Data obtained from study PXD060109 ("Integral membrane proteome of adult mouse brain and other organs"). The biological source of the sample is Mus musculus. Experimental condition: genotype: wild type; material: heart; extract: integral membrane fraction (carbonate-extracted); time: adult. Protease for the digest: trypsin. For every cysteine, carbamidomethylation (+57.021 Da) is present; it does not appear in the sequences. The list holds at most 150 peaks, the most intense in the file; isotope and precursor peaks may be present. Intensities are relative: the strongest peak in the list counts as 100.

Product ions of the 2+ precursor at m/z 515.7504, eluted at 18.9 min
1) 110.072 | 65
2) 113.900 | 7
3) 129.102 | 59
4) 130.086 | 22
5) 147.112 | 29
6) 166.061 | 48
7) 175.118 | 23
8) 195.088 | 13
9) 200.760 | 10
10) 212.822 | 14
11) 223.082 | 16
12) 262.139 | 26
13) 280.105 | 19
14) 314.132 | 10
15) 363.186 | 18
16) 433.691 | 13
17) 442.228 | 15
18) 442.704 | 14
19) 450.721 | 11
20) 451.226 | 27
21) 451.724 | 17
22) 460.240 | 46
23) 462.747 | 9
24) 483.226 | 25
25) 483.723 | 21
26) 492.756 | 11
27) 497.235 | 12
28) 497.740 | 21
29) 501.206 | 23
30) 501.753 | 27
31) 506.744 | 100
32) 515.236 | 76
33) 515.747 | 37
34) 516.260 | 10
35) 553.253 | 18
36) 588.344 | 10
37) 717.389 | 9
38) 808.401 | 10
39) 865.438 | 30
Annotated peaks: 110.072 [Imm-H] | 129.102 [y_1-H2O] | 130.086 [y_1-NH3] | 147.112 [y_1] | 166.061 [b_1] | 195.088 [a_2] | 223.082 [b_2] | 262.139 [y_2] | 280.105 [b_3] | 314.132 [PTD internal] | 363.186 [y_3] | 433.691 [b_8-H2O++] | 442.228 [y_4-H2O] | 460.240 [y_4] | 506.744 [precursor-H2O++] | 515.747 [precursor++] | 553.253 [b_5-H2O] | 865.438 [y_8]
Peptide: [+27.9949]-HGGYKPTDK
Match confidence: 90%
Theoretical neutral mass: 1029.4880 Da | Precursor mass error: -1.7 ppm | Matched intensity: 60% | Bond coverage: 7 of 8 | From protein: Creatine kinase M-type (Ckm, P07310) | Protein's organism: Mus musculus